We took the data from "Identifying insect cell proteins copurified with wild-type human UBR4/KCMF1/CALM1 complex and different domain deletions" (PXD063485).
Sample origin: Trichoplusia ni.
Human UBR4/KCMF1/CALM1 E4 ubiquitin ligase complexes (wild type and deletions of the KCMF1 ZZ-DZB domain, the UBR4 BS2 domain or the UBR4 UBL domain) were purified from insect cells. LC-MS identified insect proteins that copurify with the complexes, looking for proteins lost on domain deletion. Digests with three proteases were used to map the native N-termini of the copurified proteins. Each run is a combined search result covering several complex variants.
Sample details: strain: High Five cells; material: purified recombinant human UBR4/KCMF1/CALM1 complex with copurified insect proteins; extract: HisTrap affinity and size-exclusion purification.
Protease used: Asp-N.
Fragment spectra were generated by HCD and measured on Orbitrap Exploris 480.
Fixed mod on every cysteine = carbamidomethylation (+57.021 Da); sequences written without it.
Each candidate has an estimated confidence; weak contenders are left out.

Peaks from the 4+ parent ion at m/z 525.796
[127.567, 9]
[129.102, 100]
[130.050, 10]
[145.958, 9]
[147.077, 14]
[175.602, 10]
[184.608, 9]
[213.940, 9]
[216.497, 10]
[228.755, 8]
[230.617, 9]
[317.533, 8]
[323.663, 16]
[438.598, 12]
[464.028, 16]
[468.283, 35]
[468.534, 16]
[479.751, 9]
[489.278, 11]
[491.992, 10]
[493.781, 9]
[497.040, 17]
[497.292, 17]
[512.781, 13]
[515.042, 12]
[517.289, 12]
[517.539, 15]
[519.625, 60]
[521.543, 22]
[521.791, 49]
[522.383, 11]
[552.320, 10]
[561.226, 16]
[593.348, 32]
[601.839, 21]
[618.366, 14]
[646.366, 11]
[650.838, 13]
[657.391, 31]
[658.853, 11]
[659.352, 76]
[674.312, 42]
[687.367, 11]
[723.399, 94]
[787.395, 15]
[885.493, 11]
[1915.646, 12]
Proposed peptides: {"DDSRSLIKNKRNVKNKGQ": "good, 90%"}
Mods: none | Calculated mass: 2099.1559 Da | Backbone bonds with an ion: 8 of 17 | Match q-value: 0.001 | Taxon: Trichoplusia ni | Order taken from the database: S3-S5, N9-K14, N15-G17
Peak identities: 130.050 (y(1)-NH3+); 147.077 (y(1)+); 438.598 (y(11)+++); 468.283 (y(16)++++); 468.534 (y(16)++++ M+1); 497.040 (y(17)++++); 497.292 (y(17)++++ M+1); 521.543 (p-NH3++++); 521.791 (p-NH3++++ M+1); 552.320 (b(14)+++); 561.226 (b(5)+); 593.348 (y(10)++); 657.391 (y(11)++); 674.312 (b(6)+); 787.395 (b(7)+)